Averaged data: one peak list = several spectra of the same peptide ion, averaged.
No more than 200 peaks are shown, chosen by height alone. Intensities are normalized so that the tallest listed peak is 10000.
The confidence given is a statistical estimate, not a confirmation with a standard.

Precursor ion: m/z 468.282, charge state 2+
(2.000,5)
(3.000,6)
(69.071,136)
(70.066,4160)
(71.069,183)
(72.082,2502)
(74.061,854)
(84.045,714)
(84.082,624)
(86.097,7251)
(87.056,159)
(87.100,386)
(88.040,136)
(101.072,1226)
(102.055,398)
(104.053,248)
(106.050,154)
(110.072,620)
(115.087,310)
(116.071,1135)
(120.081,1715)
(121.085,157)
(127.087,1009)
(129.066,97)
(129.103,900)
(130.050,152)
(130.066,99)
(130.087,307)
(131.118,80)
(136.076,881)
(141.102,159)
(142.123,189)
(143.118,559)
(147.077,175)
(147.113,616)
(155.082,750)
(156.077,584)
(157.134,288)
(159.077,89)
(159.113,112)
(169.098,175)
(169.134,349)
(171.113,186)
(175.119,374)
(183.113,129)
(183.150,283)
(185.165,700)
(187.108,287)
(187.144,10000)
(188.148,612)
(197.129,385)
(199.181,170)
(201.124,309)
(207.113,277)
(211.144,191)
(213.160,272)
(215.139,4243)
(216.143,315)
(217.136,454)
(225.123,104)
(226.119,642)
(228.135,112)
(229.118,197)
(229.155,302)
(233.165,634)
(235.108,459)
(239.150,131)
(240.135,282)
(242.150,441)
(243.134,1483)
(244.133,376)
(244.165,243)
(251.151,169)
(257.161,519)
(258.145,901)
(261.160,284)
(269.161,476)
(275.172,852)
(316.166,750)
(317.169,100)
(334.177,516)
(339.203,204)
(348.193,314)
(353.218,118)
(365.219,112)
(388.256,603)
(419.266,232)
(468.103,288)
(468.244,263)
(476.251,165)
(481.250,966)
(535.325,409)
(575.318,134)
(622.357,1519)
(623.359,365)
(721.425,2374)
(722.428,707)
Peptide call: TLVSFLQK (almost certain, 99%)
Molecular formula: C44H74N10O12
Share of listed intensity explained: 68%
Backbone bonds with an ion: 6 of 7
Stretches of unproven order: T1-L2
Marked peaks: 147.11 (y1 +K), 275.17 (y2 +Q), 388.26 (y3 +L), 535.33 (y4 +F), 622.36 (y5 +S), 721.43 (y6 +V), 215.14 (b2 +TL), 129.10 (y1-H2O), 130.09 (y1-NH3), 257.16 (y2-H2O), 258.15 (y2-NH3), 197.13 (b2-H2O), 74.06 (a1), 187.14 (a2), 159.11 (int(VS-CO)), 169.10 (int(VS-H2O)), 185.17 (int(LV-CO)), 187.11 (int(VS)), 207.11 (int(SF-CO)), 213.16 (int(LV)), 233.17 (int(FL-CO)), 235.11 (int(SF)), 242.15 (int(LQ)), 261.16 (int(FL)), 316.17 (int(VSF-H2O)), 334.18 (int(VSF)), 348.19 (int(SFL)), 476.25 (int(SFLQ)), 72.08 (imm. V), 84.05 (imm. Q-NH3), 84.08 (imm. K-NH3), 86.10 (imm. L/I), 101.07 (imm. Q), 120.08 (imm. F), 87.10 (imm. L/I 13C), 121.09 (imm. F 13C), 188.15 (a2 13C), 216.14 (b2 13C), 317.17 (int(VSF-H2O) 13C), 623.36 (y5 13C), 722.43 (y6 13C)

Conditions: The sample derives from Escherichia coli. Peptide fragmentation: HCD.